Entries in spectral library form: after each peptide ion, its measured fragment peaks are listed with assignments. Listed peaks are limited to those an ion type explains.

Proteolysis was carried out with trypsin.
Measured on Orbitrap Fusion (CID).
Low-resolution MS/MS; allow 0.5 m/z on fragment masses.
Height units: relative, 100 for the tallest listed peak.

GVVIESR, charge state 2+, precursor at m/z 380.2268
603.4=100 y5
504.3=91 y4
302.4=87 y5^2+
256.2=46 b3
391.2=38 y3
604.4=31 y5 isotope
157.1=25 b2
505.3=25 y4 isotope
369.3=20 b4
129.2=13 a2
371.3=12 precursor-H2O^2+
392.2=8 y3 isotope
262.1=8 y2
498.3=7 b5
370.4=6 b4 isotope
341.3=6 a4
499.3=2 b5 isotope
175.1=2 y1
Est. probability: 99%

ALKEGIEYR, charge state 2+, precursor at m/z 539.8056
447.8=100 y7^2+
766.4=75 y6
637.4=57 y5
338.2=43 y2
442.3=26 b4
767.5=25 y6 isotope
638.3=22 y5 isotope
530.7=21 precursor-H2O^2+
894.5=16 y7
504.5=14 y8^2+
741.4=14 b7
467.3=9 y3
313.2=7 b3
424.3=6 b4-H2O
612.5=6 b6
443.2=5 b4 isotope
895.6=5 y7 isotope
499.4=4 b5
742.4=4 b7 isotope
285.3=4 a3
580.4=4 y4
468.3=3 y3 isotope
Est. probability: 99%

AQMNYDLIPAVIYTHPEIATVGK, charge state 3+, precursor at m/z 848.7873
798.8=100 y15^2+
969.4=65 y18^2+
1173.5=43 y21^2+
1108.0=30 y20^2+
1050.9=30 y19^2+
911.9=22 y17^2+
608.3=12 b5 or y11^2+
814.4=9 y8
951.5=6 y9
949.5=6 b8
815.4=5 y8 isotope
932.5=5 b8-NH3
1216.7=5 b11
723.5=5 b6
1595.9=4 y15
950.4=4 b8 isotope
855.2=4 y16^2+
1215.7=4 y11
952.5=3 y9 isotope
1329.7=3 b12
445.2=3 b4
724.3=2 b6 isotope
1328.7=2 y12
Est. probability: 99%